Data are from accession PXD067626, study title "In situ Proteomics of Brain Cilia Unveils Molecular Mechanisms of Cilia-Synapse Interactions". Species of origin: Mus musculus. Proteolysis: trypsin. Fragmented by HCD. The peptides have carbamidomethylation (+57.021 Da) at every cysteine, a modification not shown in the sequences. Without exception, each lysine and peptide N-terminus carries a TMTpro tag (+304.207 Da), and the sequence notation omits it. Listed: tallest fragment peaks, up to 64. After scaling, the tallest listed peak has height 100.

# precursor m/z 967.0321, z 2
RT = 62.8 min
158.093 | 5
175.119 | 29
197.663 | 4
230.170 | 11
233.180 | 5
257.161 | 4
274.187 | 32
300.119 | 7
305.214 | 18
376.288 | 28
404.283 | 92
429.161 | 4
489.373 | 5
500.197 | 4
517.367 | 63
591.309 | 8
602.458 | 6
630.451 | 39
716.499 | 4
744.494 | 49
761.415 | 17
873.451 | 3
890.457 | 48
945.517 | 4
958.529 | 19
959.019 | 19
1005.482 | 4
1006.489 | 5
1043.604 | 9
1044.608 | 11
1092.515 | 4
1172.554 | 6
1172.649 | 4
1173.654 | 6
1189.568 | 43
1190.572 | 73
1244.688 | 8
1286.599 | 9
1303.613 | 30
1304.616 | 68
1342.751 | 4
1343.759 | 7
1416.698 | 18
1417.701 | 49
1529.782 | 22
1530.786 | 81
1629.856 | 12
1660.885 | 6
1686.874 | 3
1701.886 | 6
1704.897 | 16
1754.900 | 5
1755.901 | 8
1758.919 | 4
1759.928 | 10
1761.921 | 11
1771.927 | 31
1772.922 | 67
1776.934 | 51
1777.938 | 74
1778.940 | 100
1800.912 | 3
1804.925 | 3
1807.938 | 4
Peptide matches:
- VLINPSDEAVSTEVR (99%)
Monoisotopic mass: 1932.0489 Da | Precursor error: +0.4 ppm | Matched intensity: 44% | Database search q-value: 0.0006 | Measured neutral mass: 1932.050 Da
Annotation: y1 (175.119), y2 (274.187), y5 (591.309), y7 (761.415), y8 (890.457), y9 (1005.482), y10 (1092.515), y11 (1189.568), y12 (1303.613), y13 (1416.698), y14 (1529.782), b1 (404.283), b2 (517.367), b3 (630.451), b4 (744.494), b7 (1043.604), b8 (1172.649), b10 (1342.751), y1-NH3 (158.093), y2-NH3 (257.161), a1 (376.288), a2 (489.373), a3 (602.458), a4 (716.499), PSD internal (300.119), PSDE internal (429.161), PSDEA internal (500.197), whole tag (305.214), b7 13C (1044.608), b8 13C (1173.654)